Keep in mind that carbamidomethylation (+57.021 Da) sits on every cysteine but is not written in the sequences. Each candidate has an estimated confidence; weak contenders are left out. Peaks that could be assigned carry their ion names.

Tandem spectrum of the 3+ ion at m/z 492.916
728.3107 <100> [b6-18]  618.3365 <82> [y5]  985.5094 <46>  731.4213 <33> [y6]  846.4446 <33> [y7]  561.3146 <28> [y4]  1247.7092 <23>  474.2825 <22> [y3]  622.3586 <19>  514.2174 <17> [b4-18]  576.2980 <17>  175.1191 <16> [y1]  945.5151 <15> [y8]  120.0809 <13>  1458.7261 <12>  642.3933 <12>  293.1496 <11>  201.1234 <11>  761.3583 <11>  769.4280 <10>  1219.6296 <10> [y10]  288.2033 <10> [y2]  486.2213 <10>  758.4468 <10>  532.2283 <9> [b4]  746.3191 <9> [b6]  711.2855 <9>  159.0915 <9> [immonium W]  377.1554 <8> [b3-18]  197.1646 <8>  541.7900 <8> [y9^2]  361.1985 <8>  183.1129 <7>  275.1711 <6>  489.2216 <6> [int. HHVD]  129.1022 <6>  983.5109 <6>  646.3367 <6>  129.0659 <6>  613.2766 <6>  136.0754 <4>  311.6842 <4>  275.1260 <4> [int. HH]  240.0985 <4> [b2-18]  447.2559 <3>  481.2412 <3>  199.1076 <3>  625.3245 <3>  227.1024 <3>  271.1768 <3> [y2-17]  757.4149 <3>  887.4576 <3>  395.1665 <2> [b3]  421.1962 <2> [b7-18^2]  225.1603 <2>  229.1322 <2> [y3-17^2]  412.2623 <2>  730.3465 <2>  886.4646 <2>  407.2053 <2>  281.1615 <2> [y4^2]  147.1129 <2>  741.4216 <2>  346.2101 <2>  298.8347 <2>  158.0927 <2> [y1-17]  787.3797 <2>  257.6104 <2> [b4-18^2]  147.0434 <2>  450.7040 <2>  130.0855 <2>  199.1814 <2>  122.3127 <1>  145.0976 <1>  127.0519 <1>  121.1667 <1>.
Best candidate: EQHHVDLGSWLR
Confidence: very strong, 99%
Formula: C65H97N21O19
Theoretical neutral mass: 1475.7270 Da
Share of listed intensity explained: 57%
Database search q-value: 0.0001

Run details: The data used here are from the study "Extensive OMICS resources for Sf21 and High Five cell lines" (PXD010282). Species listed for the study: Spodoptera frugiperda and Trichoplusia ni. The sample: strain: High Five; material: cells; extract: tryptic peptides, high pH reversed-phase prefractionated; method: MaxQuant Andromeda peak list, HCD FTMS. The proteins were cleaved with trypsin. Where isotope peaks gave a fragment's charge, it was converted to its singly charged m/z.